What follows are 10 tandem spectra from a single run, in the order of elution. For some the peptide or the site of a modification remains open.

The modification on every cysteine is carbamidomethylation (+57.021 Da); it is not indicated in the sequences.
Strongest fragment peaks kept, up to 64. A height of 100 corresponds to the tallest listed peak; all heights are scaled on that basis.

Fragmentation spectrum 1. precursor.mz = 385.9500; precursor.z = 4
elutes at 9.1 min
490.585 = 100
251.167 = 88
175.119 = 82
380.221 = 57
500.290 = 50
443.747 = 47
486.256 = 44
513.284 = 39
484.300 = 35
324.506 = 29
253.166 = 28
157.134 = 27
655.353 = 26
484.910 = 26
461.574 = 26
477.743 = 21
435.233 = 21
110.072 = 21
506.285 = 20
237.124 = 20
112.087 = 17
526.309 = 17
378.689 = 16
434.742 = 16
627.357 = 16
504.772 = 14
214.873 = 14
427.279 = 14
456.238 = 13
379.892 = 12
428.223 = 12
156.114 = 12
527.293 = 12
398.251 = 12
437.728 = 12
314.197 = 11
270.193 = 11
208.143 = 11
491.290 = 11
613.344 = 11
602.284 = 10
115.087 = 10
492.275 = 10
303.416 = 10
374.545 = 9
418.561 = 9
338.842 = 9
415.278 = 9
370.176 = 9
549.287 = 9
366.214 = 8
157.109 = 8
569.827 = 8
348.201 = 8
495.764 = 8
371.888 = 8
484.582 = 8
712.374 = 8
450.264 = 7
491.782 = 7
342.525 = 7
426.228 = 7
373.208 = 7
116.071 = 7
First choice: ASEREIVHCQRR (0.90)
PTMs: only the fixed ones; Molecular formula: C61H105N25O20S
Peak assignments: 175.119 (y1), 378.689 (y5++), 428.223 (y6++), 549.287 (y8++), 418.561 (y9+++), 461.574 (y10+++), 490.585 (y11+++), 157.109 (y1-H2O), 314.197 (y2-NH3), 602.284 (y4-NH3), 370.176 (y5-NH3++), 110.072 (immonium H), 112.087 (immonium R-NH3)
Probable co-eluting peptide: LRQQEGLRR, 3+, precursor 385.90. Ions: 270.193 (b2), 398.251 (b3), 526.309 (b4), 655.353 (b5), 712.374 (b6)

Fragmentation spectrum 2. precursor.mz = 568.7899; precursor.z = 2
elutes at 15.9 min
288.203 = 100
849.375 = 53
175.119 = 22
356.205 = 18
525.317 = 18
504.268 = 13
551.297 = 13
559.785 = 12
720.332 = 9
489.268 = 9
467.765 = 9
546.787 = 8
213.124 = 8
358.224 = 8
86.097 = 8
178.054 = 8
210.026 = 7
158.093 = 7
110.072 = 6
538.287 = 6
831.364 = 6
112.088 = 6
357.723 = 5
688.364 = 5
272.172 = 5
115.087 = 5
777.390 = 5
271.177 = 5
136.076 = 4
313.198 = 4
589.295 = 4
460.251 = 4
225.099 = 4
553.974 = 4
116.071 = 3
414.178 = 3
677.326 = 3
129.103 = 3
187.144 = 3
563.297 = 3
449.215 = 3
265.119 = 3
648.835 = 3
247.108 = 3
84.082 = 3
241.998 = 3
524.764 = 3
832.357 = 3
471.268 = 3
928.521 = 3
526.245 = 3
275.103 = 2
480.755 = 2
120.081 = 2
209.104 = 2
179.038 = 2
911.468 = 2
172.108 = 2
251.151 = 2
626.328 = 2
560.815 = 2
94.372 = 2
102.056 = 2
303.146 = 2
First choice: EYRVEGDLR (0.95)
PTMs: none; Molecular formula: C48H77N15O17
Peak assignments: 175.119 (y1), 288.203 (y2), 460.251 (y4), 589.295 (y5), 688.364 (y6), 504.268 (y8++), 449.215 (b3), 677.326 (b5), 849.375 (b7), 158.093 (y1-NH3), 271.177 (y2-NH3), 275.103 (b2-H2O), 831.364 (b7-H2O), 102.056 (a1), 265.119 (a2), 559.785 (p-H2O++), 86.097 (immonium L/I), 112.088 (immonium R-NH3), 136.076 (immonium Y)

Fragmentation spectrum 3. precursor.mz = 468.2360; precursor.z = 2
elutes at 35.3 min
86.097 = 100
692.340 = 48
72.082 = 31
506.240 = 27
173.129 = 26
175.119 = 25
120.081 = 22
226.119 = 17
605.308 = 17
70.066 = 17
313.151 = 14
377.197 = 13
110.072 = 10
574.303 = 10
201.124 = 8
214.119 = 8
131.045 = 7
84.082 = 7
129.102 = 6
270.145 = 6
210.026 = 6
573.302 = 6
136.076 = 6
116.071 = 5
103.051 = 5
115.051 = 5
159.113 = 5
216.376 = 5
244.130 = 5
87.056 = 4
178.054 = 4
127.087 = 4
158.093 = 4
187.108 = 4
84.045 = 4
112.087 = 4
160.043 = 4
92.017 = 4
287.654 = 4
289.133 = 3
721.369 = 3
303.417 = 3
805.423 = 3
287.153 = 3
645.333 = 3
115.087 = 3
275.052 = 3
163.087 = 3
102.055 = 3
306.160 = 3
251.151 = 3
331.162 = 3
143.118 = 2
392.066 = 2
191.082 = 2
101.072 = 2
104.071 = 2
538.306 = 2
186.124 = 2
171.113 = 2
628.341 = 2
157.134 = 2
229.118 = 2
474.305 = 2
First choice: KDSVM[+15.9949]SPR (0.75) / another sequence or form (0.25)
Peak assignments: 175.119 (y1), 506.240 (y4), 605.308 (y5), 692.340 (y6), 244.130 (b2), 331.162 (b3), 289.133 (b5++), 158.093 (y1-NH3), 628.341 (y6-CH4SO), 226.119 (b2-H2O), 313.151 (b3-H2O), 70.066 (immonium P), 72.082 (immonium V), 84.082 (immonium K-NH3), 112.087 (immonium R-NH3)

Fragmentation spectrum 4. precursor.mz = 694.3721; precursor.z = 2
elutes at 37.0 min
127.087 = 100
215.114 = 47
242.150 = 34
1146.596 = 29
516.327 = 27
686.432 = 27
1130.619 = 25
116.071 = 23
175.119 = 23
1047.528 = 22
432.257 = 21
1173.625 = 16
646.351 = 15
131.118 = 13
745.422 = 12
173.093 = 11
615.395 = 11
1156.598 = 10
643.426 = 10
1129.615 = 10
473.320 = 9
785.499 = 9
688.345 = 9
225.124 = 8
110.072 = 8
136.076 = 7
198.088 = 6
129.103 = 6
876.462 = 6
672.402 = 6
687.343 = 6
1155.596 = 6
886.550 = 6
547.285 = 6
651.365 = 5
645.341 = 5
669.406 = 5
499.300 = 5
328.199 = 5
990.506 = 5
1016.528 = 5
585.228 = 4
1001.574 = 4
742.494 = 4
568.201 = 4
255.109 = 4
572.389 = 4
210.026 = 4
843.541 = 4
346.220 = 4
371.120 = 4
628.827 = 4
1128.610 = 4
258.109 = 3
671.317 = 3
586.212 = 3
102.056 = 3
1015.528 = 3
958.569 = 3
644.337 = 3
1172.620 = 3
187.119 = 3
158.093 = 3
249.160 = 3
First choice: IQVGNMVVDGTVR (0.99)
PTMs: none; Molecular formula: C58H102N18O19S
Peak assignments: 175.119 (y1), 432.257 (y4), 547.285 (y5), 646.351 (y6), 745.422 (y7), 876.462 (y8), 990.506 (y9), 1047.528 (y10), 1146.596 (y11), 242.150 (b2), 158.093 (y1-NH3), 628.827 (y12-H2O++), 225.124 (b2-NH3)

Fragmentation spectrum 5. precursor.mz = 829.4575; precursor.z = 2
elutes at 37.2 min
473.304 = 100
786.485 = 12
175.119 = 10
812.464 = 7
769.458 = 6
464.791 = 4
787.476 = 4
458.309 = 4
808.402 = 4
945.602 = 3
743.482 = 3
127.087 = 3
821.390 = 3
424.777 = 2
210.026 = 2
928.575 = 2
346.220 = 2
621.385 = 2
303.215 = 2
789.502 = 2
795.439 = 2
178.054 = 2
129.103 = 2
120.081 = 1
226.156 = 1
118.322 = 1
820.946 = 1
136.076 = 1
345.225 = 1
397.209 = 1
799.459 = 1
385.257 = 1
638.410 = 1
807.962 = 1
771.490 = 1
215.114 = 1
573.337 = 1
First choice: [+42.0106]-TGPVSNDPPIPRPLR (0.90)
PTMs: acetylation on the N-terminus; Molecular formula: C73H120N22O22
Peak assignments: 175.119 (y1), 385.257 (y3), 638.410 (y5), 424.777 (y7++), 945.602 (y8), 473.304 (y8++), 397.209 (b4), 621.385 (y5-NH3), 928.575 (y8-NH3), 464.791 (y8-NH3++), 820.946 (p-NH3++)

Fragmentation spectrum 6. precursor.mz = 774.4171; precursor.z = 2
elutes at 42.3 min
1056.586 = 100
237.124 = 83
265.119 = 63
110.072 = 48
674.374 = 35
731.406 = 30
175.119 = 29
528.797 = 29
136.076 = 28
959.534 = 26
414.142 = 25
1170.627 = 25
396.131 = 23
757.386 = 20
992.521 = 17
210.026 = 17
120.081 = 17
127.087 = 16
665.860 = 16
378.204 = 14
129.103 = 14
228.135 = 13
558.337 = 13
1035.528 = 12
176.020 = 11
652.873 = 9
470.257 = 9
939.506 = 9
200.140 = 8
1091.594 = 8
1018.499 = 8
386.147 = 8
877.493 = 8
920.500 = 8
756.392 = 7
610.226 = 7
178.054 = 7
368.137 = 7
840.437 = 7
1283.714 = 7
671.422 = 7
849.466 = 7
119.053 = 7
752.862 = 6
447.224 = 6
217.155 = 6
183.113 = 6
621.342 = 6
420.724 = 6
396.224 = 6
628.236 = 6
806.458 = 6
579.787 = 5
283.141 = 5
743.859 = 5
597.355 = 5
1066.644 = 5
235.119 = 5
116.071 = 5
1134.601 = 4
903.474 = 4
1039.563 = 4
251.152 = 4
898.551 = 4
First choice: TYLNPPSRPTGFVV (0.85) / another sequence or form (0.15)
PTMs: none; Molecular formula: C72H110N18O20
Peak assignments: 217.155 (y2), 959.534 (y9), 1056.586 (y10), 528.797 (y10++), 1170.627 (y11), 1283.714 (y12), 265.119 (b2), 378.204 (b3), 1039.563 (y10-NH3), 237.124 (a2), 200.140 (int(LN-CO)), 228.135 (int(LN)), 120.081 (immonium F), 136.076 (immonium Y)

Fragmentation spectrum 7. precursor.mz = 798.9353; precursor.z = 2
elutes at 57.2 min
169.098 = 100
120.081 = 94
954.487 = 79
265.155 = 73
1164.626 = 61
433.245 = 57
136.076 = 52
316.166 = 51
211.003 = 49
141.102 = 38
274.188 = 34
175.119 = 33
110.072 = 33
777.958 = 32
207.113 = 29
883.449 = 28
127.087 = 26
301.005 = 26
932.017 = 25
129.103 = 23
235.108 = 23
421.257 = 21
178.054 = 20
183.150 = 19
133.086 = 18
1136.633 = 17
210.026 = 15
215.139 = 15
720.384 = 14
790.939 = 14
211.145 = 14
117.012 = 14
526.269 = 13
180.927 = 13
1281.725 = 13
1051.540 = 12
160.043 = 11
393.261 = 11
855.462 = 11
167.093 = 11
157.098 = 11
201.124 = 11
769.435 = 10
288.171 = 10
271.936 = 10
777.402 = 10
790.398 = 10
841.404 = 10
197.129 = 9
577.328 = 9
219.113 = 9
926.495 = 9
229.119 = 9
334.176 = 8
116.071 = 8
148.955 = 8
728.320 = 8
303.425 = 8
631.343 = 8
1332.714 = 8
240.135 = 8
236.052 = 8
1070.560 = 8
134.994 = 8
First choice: LIGHPMAYAPLPAFV (0.95)
PTMs: none; Molecular formula: C78H117N17O17S
Peak assignments: 265.155 (y2), 433.245 (y4), 421.257 (b4), 720.384 (b7), 883.449 (b8), 954.487 (b9), 1051.540 (b10), 526.269 (b10++), 1164.626 (b11), 631.343 (b12++), 1332.714 (b13), 393.261 (a4), 926.495 (a9), 1136.633 (a11), 316.166 (int(PAF)), 110.072 (immonium H), 120.081 (immonium F), 136.076 (immonium Y)

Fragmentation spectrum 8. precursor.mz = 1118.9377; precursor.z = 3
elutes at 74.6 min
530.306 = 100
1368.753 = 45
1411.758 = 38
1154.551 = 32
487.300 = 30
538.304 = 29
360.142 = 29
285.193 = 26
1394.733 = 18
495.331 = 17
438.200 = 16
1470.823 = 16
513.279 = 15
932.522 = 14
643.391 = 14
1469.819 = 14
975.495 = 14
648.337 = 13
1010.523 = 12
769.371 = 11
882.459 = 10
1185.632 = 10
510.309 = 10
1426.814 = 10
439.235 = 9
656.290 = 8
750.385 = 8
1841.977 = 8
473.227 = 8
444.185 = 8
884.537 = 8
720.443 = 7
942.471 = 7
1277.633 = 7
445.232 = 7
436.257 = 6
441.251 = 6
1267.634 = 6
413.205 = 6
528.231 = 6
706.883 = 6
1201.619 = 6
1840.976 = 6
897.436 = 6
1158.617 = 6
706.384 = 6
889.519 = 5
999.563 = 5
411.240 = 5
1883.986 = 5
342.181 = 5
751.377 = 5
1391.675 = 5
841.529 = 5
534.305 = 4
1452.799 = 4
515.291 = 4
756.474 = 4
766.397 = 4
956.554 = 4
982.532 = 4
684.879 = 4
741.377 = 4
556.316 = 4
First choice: unknown

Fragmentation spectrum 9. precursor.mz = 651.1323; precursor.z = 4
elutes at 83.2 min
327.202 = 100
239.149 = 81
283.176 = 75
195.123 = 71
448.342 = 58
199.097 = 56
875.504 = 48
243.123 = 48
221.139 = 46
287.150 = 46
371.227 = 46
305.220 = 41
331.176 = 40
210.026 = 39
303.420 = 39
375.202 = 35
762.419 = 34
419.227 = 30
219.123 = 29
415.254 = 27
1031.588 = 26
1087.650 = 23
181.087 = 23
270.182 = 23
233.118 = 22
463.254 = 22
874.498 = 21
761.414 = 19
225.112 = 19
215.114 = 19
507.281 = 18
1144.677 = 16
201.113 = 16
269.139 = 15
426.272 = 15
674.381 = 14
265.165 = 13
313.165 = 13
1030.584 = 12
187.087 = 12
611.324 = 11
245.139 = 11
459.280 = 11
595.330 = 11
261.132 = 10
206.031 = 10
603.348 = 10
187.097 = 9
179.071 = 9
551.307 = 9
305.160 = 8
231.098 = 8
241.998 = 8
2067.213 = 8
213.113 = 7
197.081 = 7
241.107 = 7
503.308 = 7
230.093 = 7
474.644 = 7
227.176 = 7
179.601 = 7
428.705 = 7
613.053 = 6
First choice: unassigned

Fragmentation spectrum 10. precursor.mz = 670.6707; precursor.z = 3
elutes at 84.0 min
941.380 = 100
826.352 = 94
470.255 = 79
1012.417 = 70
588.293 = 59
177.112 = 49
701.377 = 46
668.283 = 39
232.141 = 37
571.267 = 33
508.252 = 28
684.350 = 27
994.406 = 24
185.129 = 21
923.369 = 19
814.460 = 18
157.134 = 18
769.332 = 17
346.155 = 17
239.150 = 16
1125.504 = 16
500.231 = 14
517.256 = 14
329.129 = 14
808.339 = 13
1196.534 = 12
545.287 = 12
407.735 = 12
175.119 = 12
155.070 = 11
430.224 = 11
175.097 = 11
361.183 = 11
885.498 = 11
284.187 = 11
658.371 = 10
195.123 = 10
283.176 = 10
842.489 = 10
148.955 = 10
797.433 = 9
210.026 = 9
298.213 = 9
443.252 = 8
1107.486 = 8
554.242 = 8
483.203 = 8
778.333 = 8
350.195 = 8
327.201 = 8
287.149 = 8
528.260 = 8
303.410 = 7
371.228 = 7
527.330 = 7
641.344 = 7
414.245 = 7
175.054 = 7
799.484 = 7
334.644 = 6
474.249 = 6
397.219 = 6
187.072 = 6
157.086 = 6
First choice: unassigned

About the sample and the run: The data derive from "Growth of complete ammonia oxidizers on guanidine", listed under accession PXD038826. The origin of the sample is Candidatus Nitrospira inopinata. The digesting enzyme was trypsin. Run on Q Exactive HF, fragmented with HCD.